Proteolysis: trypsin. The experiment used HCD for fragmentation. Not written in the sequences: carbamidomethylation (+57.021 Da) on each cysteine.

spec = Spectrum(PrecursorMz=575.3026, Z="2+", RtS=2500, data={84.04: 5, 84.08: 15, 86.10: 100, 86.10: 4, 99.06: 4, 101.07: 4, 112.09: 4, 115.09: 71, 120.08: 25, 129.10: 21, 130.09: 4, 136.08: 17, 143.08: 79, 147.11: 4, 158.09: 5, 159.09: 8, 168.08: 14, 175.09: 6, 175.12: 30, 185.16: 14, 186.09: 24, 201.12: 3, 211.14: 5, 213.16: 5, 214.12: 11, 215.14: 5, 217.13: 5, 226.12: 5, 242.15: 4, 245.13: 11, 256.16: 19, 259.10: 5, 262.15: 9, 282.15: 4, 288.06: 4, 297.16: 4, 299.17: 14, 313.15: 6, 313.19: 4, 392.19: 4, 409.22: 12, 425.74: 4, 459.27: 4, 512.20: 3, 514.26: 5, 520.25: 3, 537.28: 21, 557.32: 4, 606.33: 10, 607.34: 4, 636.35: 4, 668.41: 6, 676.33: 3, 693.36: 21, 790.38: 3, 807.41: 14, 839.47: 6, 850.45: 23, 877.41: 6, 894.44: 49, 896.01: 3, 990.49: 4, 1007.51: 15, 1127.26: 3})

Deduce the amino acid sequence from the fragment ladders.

Precursor at m/z 575.3026 and 2+, hence neutral mass 1148.591 Da.

y ladder, starting at 19.018 for water plus a proton, read from the C-terminus:
y1 175.12: +156.10 = R
y2 262.15: +87.03 = S
y3 409.22: +147.07 = F
y4 537.28: +128.06 = Q
y5 636.35: +99.07 = V
y6 693.36: +57.01 = G
y7 807.41: +114.05 = N
y8 894.44: +87.03 = S
y9 1007.51: +113.07 = L/I
Going from the last y ion to the whole peptide (MH+): 142.09 = tentatively A + A

Beginning at a proton (1.007), read the b ions from the N-terminus:
b ion 143.08: +142.07 = tentatively A + A
b ion 256.16: +113.08 = L/I
b ion 514.26: +258.10 = tentatively E + E

Combined: <142.07>LSNGVQFSR. These steps give only the mass of each gap. Any L could be I.

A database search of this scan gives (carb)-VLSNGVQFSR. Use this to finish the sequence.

(carb)-V accounts for the 142.07 gap (calc. 142.074).
Total: 1148.594 Da calculated, 1148.591 Da from the precursor.

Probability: 0.99
Peak annotations: {"y1": 175.12, "y2": 262.15, "y3": 409.22, "y4": 537.28, "y5": 636.35, "y6": 693.36, "y7": 807.41, "y8": 894.44, "y9": 1007.51, "b1": 143.08, "b2": 256.16, "b5": 514.26, "y1-NH3": 158.09, "y2-NH3": 245.13, "y3-NH3": 392.19, "y4-NH3": 520.25, "y6-NH3": 676.33, "y7-NH3": 790.38, "y8-NH3": 877.41, "y9-NH3": 990.49, "a1": 115.09, "int LS": 201.12, "int SNG": 259.10, "Q-NH3 immonium": 84.04, "L/I immonium": 86.10, "Q immonium": 101.07, "R-NH3 immonium": 112.09, "F immonium": 120.08}